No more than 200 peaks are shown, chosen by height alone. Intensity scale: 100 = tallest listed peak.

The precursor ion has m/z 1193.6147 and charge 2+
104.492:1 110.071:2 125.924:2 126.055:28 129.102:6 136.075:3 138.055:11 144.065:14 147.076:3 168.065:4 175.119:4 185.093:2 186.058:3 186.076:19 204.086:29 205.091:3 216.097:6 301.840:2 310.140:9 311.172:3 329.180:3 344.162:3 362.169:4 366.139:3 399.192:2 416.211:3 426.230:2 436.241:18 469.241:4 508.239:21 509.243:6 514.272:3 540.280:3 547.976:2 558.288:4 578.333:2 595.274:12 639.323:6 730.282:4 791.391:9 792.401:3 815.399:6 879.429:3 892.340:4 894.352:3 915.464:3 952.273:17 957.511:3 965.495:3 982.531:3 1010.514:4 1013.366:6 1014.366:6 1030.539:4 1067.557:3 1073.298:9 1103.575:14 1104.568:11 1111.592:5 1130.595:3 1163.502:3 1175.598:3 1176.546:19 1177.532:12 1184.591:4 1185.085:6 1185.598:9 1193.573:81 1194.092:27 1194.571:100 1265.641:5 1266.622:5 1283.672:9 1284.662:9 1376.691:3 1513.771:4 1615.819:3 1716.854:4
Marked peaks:
immonium H 110.071
immonium Y 136.075
y1 147.076
b2 216.097
y2 310.140
b3-H2O 311.172
b3 329.180
PTY-H2O internal 344.162
PTY internal 362.169
b4-NH3 399.192
b4 416.211
b5-H2O 469.241
y4 508.239
y4 13C 509.243
b6-H2O 540.280
b6 558.288
y5 595.274
y7 791.391
y7 13C 792.401
a10 982.531
b10 1010.514
b21-NH3++ 1030.539
y10 1103.575
y10 13C 1104.568
b11 1111.592
p-H2O++ 1184.591
p-NH3++ 1185.085
b13-H2O 1265.641
b13-NH3 1266.622
b13 1283.672
y13 1376.691
y14 1513.771
ID: NTISAALTTHTTAPKSPVSPTYQ (prob. 99%)
PTMs: none | Chemical formula: C104H168N28O36 | Share of listed intensity explained: 26% | Bond coverage: 13 of 22 | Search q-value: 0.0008 | Source protein: PDZ and LIM domain protein Zasp-like isoform X1 (LOC103515160, A0A3Q0J5P4) | Protein positions: 100-122 | Protein's organism: Diaphorina citri

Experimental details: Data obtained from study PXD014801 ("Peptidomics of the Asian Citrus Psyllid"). The sample analysed here came from Diaphorina citri. Measurement was carried out with no protease digestion. The instrument in this experiment was Orbitrap Fusion Lumos.